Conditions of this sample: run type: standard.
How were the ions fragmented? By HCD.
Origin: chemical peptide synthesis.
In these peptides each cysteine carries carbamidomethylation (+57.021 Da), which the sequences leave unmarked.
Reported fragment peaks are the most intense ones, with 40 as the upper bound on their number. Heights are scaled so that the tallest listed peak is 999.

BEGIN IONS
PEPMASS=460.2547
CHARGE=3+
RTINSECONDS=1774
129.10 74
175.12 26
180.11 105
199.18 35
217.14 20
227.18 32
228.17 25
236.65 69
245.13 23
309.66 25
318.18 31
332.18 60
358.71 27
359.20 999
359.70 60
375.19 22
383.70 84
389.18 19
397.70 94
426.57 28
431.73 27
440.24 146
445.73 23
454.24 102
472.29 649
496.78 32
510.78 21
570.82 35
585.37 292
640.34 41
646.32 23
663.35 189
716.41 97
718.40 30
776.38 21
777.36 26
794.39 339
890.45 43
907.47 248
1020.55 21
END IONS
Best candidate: VKSYGQMIIPSR
Confidence in the match: 99%
Modified residues: none | Molecular formula: C61H103N17O17S | Calculated monoisotopic mass: 1377.7439 Da | Error: -1.1 ppm | Share of listed intensity explained: 86% | Bond coverage: 7 of 11 | Observed mass: 1377.742 Da
Fragment assignments: 175.12 -> y_1, 180.11 -> y_3(2+), 199.18 -> internal II-CO, 217.14 -> internal MI-CO, 227.18 -> internal II, 228.17 -> b_2, 236.65 -> y_4(2+), 245.13 -> internal MI, 332.18 -> b_6(2+), 358.71 -> y_6(2+), 359.20 -> y_3, 389.18 -> b_7-NH3(2+), 397.70 -> b_7(2+), 445.73 -> b_8-NH3(2+), 454.24 -> b_8(2+), 472.29 -> y_4, 510.78 -> b_9(2+), 585.37 -> y_5, 640.34 -> y_11(2+), 646.32 -> b_6-NH3, 663.35 -> b_6, 716.41 -> y_6, 776.38 -> b_7-H2O, 777.36 -> b_7-NH3, 794.39 -> b_7, 890.45 -> b_8-NH3, 907.47 -> b_8, 1020.55 -> b_9